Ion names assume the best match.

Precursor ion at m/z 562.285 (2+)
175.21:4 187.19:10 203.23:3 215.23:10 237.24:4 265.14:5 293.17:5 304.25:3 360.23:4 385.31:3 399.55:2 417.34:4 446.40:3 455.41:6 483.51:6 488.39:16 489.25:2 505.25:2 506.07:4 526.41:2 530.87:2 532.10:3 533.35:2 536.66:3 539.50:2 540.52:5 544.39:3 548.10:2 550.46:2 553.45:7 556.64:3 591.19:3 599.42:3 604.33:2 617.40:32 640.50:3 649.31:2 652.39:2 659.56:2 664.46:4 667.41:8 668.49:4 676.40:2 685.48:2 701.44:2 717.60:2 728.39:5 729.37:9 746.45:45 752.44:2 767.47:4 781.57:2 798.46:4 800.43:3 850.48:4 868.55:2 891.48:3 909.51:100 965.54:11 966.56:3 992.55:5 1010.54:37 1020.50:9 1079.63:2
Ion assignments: 909.51 (y7+); 746.45 (y6+); 1010.54 (y8+); 617.40 (y5+); 488.39 (y4+); 187.19 (a2+); 215.23 (b2+); 729.37 (y6-NH3+); 992.55 (y8-H2O+); 728.39 (y6-H2O+); 360.23 (b3-H2O+); 417.34 (y3+); 175.21 (y1+); 599.42 (y5-H2O+); 304.25 (y2+); 891.48 (y7-H2O+)
Call: LTYEEAIER - 0.99
Modified residues: none | Intensity explained: 63% | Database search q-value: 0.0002 | Neutral mass: 1122.555 Da

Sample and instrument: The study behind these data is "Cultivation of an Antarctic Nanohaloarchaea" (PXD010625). The protease here was trypsin. Recorded on Orbitrap Fusion Lumos. Fragment masses are of low resolution, good to about 0.5 m/z.